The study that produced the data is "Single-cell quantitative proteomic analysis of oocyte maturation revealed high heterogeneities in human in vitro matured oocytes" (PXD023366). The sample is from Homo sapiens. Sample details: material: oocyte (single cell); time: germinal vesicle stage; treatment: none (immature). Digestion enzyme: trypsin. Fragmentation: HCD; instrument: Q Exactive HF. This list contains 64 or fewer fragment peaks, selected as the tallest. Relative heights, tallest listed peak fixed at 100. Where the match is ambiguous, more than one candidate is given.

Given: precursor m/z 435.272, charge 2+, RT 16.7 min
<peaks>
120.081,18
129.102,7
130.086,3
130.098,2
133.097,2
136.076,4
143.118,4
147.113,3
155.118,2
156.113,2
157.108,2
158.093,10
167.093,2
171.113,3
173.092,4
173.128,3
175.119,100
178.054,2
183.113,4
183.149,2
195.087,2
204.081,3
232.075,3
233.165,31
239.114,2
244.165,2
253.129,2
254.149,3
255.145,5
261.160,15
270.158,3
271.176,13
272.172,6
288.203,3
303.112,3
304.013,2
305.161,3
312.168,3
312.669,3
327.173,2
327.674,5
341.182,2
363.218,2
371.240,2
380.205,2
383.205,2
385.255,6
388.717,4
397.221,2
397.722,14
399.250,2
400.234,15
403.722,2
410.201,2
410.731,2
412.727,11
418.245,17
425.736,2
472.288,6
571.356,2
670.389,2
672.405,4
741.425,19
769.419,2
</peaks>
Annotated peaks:
157.108  y1-18
158.093  y1-17
175.119  y1
183.113  b2-17
271.176  y2-17
288.203  y2
383.205  int. RPE
670.389  y5
Best candidate: AKRPELR (confidence 45%) or KARLEPR (confidence 15%)
More than one sequence is compatible with the scan.